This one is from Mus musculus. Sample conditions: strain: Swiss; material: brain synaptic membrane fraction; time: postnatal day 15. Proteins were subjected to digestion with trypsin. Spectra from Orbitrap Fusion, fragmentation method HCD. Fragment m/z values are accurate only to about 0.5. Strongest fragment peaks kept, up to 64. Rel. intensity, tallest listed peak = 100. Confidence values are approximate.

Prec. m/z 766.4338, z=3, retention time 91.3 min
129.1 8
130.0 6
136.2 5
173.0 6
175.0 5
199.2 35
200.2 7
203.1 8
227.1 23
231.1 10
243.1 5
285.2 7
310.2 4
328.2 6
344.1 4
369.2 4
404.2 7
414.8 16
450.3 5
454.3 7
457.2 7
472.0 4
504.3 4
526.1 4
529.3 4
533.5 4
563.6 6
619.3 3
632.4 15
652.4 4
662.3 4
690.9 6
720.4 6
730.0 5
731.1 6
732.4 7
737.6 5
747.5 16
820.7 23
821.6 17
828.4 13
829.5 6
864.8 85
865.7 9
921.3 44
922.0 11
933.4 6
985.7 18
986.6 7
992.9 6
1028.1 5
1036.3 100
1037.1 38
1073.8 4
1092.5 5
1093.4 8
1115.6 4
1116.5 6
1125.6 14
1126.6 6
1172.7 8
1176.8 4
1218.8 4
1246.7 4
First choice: LLTELSFLRVPEAPVIDTQR (0.99)
Mods: none; Elemental formula: C104H173N27O31; Calculated monoisotopic mass: 2296.2791 Da; Explained intensity: 64%; Residues the ladder does not order: L8-R9, P11-E12, P14-V15, I16-D17, T18-Q19
Identified fragments: y1 = 175.0, y3 = 404.2, y5 = 632.4, y7 = 828.4, y7²⁺ = 414.8, y8²⁺ = 450.3, y10 = 1125.6, y13²⁺ = 747.5, y14²⁺ = 820.7, y15²⁺ = 864.8, y16²⁺ = 921.3, y17²⁺ = 985.7, y18²⁺ = 1036.3, y19²⁺ = 1092.5, b2 = 227.1, b3 = 328.2, b4 = 457.2, b9 = 1073.8, b10 = 1172.7, y2-H2O = 285.2, b3-H2O = 310.2, a2 = 199.2, y7+i = 829.5, y10+i = 1126.6